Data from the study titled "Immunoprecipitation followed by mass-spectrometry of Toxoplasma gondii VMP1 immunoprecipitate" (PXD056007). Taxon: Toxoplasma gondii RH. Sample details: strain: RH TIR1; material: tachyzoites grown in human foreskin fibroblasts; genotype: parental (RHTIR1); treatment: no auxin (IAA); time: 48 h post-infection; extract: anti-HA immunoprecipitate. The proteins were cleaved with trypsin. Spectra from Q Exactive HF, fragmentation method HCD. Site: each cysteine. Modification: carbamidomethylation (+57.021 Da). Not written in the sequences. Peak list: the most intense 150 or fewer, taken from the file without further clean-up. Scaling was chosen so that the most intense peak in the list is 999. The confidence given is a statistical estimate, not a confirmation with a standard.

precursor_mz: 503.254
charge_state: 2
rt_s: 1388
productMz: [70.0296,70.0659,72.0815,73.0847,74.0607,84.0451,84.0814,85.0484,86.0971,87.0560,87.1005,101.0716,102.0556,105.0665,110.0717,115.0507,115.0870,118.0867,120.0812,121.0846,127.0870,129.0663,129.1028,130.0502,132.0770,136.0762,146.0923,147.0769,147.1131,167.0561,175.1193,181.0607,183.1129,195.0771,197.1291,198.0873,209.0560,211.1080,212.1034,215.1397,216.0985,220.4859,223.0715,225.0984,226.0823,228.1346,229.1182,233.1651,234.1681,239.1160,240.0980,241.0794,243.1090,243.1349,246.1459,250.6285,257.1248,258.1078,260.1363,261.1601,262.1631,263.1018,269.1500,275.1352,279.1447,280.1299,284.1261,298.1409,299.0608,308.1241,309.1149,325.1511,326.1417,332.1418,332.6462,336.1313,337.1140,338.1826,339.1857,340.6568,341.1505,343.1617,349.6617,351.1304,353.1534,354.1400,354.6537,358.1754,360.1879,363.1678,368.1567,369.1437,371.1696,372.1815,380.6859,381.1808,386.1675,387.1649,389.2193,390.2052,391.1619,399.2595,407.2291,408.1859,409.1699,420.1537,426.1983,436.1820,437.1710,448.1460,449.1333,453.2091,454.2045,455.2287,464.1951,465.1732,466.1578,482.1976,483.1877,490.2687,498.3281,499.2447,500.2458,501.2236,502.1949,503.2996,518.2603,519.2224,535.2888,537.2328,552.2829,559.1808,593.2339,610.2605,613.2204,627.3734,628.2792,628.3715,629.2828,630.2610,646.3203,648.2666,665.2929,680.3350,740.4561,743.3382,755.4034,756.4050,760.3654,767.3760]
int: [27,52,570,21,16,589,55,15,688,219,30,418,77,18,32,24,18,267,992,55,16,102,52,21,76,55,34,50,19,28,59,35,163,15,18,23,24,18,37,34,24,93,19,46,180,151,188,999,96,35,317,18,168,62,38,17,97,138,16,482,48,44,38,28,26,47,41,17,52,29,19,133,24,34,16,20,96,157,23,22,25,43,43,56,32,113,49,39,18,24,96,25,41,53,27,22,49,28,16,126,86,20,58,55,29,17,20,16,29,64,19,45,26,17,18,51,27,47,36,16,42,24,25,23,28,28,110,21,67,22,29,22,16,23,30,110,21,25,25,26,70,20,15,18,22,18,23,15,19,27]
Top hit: FLEQQNQV
Conf.: 98%
Chemical formula: C44H68N12O15
Calculated mass: 1004.4927 Da
Backbone bonds with an ion: 6 of 7
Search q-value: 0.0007
Termini: one end was not made by the enzyme
Peaks accounted for:
118.0867 y1
246.1459 y2
360.1879 y3
261.1601 b2
390.2052 b3
518.2603 b4
646.3203 b5
760.3654 b6
228.1346 y2-H2O
229.1182 y2-NH3
343.1617 y3-NH3
500.2458 b4-H2O
743.3382 b6-NH3
233.1651 a2
490.2687 a4
215.1397 internal-LE-CO
240.0980 internal-EQ-H2O
243.1090 internal-QN
243.1349 internal-LE
257.1248 internal-QQ
258.1078 internal-EQ
368.1567 internal-EQQ-H2O
371.1696 internal-QQN
386.1675 internal-EQQ
72.0815 imm V
84.0451 imm E-H2O
86.0971 imm L/I
87.0560 imm N
101.0716 imm Q
102.0556 imm E
120.0812 imm F
73.0847 imm V iso1
85.0484 imm E-H2O iso1
87.1005 imm L/I iso1
121.0846 imm F iso1
234.1681 a2 iso1
262.1631 b2 iso1